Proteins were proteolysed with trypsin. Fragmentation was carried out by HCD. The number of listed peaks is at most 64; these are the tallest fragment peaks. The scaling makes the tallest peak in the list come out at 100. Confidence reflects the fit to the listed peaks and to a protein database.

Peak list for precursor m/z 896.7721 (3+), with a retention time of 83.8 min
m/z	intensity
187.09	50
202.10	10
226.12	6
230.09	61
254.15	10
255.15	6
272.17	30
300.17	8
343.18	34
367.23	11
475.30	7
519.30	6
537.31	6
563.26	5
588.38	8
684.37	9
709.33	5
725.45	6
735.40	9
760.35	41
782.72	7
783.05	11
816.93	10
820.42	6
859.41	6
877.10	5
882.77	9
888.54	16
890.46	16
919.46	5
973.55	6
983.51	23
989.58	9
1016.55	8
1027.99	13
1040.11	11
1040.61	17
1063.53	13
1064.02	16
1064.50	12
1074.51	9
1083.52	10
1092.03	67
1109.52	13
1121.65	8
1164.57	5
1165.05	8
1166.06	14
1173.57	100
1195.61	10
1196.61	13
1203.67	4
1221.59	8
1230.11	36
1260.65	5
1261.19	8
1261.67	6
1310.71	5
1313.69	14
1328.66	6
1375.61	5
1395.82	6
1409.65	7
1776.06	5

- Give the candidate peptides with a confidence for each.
  (+43.01)-WLYGC(+57.02)WFYRPNETFHLATRK
Conf.: high, 99%
Other contenders: nothing close

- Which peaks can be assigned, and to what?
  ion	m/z
a1	202.10
b1	230.09
b2	343.18
y4	475.30
b4	563.26
y5	588.38
y6	725.45
y12 2+	735.40
y13 2+	816.93
y14 2+	890.46
y8	973.55
y15 2+	983.51
y16 2+	1063.53
y17-NH3 2+	1083.52
y17 2+	1092.03
y18-H2O 2+	1164.57
y18-NH3 2+	1165.05
y18 2+	1173.57
y19-NH3 2+	1221.59
y19 2+	1230.11
y11	1313.69
b9	1375.61

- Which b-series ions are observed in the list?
  b1, b2, b4 and b9.

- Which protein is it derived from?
  Protein polybromo-1 (PBRM1, Q86U86), residues 992 to 1011.

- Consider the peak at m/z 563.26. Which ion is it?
  The peak at m/z 563.26 is assigned to b4, which represents the first 4 residues (WLYG), charge 1+.